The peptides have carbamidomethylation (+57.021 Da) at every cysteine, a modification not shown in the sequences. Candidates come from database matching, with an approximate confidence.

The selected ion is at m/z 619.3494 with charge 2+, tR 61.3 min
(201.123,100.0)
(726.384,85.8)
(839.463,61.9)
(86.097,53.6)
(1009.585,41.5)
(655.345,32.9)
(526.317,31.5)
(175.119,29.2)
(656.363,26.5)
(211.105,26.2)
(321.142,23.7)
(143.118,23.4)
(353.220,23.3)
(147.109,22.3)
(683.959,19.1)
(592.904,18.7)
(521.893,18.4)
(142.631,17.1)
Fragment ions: 175.12 y1 +R, 526.32 y4 +HLT, 655.35 y5 +E, 726.38 y6 +A, 839.46 y7 +L, 1009.59 y9 +GL, 211.11 b2-H2O, 201.12 a2, 86.10 Imm-L/I
Ranked matches:
- EVGLLAEHLTR	confident, 99%
PTMs: none
Elemental formula: C54H92N16O17
Calculated mass: 1236.6826 Da
Precursor error: +1.3 ppm
Explained intensity: 71%
Backbone bonds with an ion: 6 of 10
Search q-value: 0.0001
Protein match: Oligopeptide transport ATP-binding protein AmiF (amiF, P18766)
Protein positions: 136-146
Order not shown by the fragments: E1-V2, G3-L4, H8-T10

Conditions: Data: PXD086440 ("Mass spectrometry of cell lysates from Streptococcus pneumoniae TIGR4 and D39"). Organisms in this study: Streptococcus pneumoniae TIGR4 and Streptococcus pneumoniae D39. Recorded for this sample: strain: TIGR4; genotype: wild type; material: cell lysate; extract: size-exclusion fractions 4-5, >10 kDa, SDS-PAGE band. enzyme=trypsin. Acquisition instrument: Q Exactive HF.